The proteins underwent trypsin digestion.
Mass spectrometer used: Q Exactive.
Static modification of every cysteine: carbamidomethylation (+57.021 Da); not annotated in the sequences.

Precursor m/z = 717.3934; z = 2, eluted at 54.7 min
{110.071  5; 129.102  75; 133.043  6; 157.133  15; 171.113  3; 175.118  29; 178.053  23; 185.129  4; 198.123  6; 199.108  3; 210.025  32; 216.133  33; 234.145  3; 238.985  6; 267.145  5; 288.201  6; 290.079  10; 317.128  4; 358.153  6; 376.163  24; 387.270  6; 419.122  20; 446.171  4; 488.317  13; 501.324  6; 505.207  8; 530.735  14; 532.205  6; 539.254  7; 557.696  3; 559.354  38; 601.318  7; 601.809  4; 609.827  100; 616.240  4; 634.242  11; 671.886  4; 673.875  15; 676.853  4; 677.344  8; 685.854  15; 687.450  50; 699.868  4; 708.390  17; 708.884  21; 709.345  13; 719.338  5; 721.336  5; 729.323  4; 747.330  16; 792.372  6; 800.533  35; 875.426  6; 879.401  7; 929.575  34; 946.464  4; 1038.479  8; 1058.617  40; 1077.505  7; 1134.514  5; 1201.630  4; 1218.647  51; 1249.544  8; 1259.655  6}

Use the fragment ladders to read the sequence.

Precursor m/z = 717.3934, charge = 2+, neutral mass = 1432.772 Da.

y series, C-terminal end first, starting from the mass of water plus a proton (19.018):
y1 175.118: +156.100 = R
y2 288.201: +113.083 = L/I
y3 387.270: +99.069 = V
y4 488.317: +101.047 = T
y5 559.354: +71.037 = A
y6 687.450: +128.096 = K
y7 800.533: +113.083 = L/I
y8 929.575: +129.042 = E
y9 1058.617: +129.042 = E
y10 1218.647: +160.030 = C(+57.02)
How far from the last y ion to MH+? 215.13 = a gap consistent with K + S

The b ions, taken from the N-terminus, build up from a proton (1.007):
b2 216.133: +215.126 = a gap consistent with K + S
b3 376.163: +160.030 = C(+57.02)
b4 505.207: +129.044 = E
b5 634.242: +129.035 = E
b6 747.330: +113.088 = L/I
b7 875.426: +128.096 = K
b8 946.464: +71.038 = A
b? 1259.655: +313.191 = residues not identified by this step
MH+ less water exceeds the last b ion by 156.11, corresponding to R

That gives [gap 215.126]CEELKATVLR; these steps do not settle the rest. Any L could be I.

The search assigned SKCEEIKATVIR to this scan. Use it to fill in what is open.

215.126: SK, 215.127 by calculation
The whole peptide comes to 1432.771 Da, against 1432.772 measured.

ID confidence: confident
Peaks accounted for: 175.118: y1 +R; 288.201: y2 +I; 387.270: y3 +V; 488.317: y4 +T; 559.354: y5 +A; 687.450: y6 +K; 800.533: y7 +I; 929.575: y8 +E; 1058.617: y9 +E; 1218.647: y10 +C; 609.827: y10^2; 673.875: y11^2 +K; 216.133: b2 +SK; 376.163: b3 +C; 505.207: b4 +E; 634.242: b5 +E; 747.330: b6 +I; 875.426: b7 +K; 946.464: b8 +A; 1259.655: b11 +TVI; 1201.630: y10-NH3; 601.318: y10-NH3^2; 198.123: b2-H2O; 199.108: b2-NH3; 358.153: b3-H2O; 616.240: b5-H2O; 729.323: b6-H2O; 719.338: a6; 708.390: parent-H2O^2; 708.884: parent-NH3^2; 290.079: internal CE; 419.122: internal CEE; 532.205: internal CEEI; 133.043: C(cam) immonium